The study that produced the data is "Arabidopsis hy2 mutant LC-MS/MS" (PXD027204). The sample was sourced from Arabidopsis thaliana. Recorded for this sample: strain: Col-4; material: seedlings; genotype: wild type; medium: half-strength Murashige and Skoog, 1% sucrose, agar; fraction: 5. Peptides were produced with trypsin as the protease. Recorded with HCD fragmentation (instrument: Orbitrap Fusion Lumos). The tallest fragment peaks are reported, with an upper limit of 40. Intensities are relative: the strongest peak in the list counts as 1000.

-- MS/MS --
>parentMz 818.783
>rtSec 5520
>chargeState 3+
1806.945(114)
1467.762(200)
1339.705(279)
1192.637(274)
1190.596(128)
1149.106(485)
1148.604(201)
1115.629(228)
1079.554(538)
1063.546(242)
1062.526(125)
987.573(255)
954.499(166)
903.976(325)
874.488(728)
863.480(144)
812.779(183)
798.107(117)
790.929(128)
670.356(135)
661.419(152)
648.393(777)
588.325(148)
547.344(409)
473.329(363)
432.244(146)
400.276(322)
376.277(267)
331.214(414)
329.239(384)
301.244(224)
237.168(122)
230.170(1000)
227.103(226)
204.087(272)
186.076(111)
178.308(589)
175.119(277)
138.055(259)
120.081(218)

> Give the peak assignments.
175.12 y1+; 661.42 y3+; 331.21 y3++; 863.48 y5+; 432.24 y5++; 1079.55 y7+; 1192.64 y8+; 1339.71 y9+; 670.36 y9++; 1467.76 y10+; 790.93 y11++; 1806.95 y13+; 903.98 y13++; 954.50 y14++; 1063.55 y16++; 329.24 b1+; 400.28 b2+; 547.34 b3+; 648.39 b4+; 874.49 b6+; 987.57 b7+; 1115.63 b8+; 1062.53 y7-NH3+; 301.24 a1+; 812.78 prec-H2O+++; 227.10 internal PE; 120.08 imm F; 230.17 cleaved tag

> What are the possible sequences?
#1 [+229.1629]-VAFTPEIQFISESDK[+229.1629]ER | 99%

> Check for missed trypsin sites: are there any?
n = 1; after K15.

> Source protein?
2-oxoisovalerate dehydrogenase subunit alpha 2, mitochondrial (At5g09300, Q84JL2), residues 87 to 103; the same sequence is also encoded elsewhere (other genes: 2).

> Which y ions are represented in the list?
y1, y3, y5, y7, y8, y9, y10, y11, y13, y14 and y16.

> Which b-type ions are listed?
b1, b2, b3, b4, b6, b7 and b8.